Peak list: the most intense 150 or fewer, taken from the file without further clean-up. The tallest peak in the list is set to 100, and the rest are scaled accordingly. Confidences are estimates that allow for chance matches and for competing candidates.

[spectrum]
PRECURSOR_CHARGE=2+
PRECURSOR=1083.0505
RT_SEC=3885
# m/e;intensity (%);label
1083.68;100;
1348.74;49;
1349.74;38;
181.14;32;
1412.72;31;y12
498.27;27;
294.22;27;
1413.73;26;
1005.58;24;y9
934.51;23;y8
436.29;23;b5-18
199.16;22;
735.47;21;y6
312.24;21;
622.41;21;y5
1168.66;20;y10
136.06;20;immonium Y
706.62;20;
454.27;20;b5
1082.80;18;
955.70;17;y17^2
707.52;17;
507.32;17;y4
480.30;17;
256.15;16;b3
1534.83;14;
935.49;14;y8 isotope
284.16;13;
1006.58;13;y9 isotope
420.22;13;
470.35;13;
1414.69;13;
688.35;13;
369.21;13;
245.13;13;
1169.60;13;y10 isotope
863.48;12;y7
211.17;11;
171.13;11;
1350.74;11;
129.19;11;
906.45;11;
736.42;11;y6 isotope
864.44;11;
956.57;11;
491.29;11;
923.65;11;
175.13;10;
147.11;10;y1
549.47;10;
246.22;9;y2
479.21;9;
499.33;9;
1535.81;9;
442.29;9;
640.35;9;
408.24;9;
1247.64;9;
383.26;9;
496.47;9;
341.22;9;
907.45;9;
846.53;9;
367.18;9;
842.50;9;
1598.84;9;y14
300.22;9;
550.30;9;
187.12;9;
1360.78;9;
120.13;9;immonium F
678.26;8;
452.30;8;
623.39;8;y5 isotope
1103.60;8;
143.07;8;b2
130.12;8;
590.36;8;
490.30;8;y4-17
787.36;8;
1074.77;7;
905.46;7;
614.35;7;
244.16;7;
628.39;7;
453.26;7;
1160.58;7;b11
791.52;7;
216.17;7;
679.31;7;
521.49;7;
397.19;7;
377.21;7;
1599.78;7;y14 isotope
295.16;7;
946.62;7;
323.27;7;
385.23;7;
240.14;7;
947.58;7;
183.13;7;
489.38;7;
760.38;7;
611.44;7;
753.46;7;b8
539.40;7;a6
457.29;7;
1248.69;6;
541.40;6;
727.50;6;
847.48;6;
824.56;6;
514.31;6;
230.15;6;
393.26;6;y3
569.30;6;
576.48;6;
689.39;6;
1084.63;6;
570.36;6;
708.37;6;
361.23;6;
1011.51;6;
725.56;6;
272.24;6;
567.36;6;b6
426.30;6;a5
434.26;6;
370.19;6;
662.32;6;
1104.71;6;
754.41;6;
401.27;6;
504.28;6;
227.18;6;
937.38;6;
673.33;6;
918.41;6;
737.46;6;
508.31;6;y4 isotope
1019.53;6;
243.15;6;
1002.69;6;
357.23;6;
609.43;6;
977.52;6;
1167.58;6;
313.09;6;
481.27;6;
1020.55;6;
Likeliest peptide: AALPTIGEPM(ox)YAAQLDNFVK
Match probability: 0.99
Next best: none
Precursor error: -0.5 ppm | Backbone bonds with an ion: 15 of 19 | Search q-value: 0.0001 | Protein: Talin (A0A913YQ65) | Position in protein: 1028-1047 | Precursor neutral mass: 2164.086 Da | Order not shown by the fragments: P4-T5, G7-E8, P9-M10

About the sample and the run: The sample was prepared from Exaiptasia diaphana. Proteins were subjected to digestion with trypsin. Instrument = Orbitrap Fusion Lumos; fragmentation = HCD. MS2 resolution: low (0.5 m/z tolerance).